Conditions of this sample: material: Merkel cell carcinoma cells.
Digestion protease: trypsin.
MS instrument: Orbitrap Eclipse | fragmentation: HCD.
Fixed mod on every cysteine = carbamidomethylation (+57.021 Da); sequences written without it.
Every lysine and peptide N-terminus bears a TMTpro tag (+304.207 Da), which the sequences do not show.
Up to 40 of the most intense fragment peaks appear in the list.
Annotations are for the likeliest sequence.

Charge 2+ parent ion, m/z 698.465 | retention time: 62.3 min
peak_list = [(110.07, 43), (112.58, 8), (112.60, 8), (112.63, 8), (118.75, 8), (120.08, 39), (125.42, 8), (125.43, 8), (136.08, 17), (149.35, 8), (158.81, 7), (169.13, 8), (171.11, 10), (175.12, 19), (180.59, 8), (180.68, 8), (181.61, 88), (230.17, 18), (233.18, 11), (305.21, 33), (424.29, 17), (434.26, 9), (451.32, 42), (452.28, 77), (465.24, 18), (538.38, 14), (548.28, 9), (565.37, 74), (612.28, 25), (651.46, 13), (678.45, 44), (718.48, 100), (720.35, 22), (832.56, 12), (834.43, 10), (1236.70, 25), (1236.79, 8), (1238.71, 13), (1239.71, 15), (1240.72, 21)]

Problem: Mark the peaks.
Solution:
- 120.08: imm. F
- 171.11: int GL
- 305.21: intact tag
- 424.29: a1
- 451.32: y1
- 452.28: b1
- 565.37: b2
- 678.45: b3
- 718.48: y4

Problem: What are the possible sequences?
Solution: {"FIIPGLK": "85%", "something unlisted": "15%"}

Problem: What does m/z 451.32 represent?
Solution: The peak at m/z 451.32 is the ion y1, which here means the last residue (K), charge 1+.

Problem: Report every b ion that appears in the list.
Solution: b1, b2 and b3.

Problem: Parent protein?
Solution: Apolipoprotein B-100 (APOB, P04114), residues 3730 to 3736.

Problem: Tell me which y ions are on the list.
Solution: y1 and y4.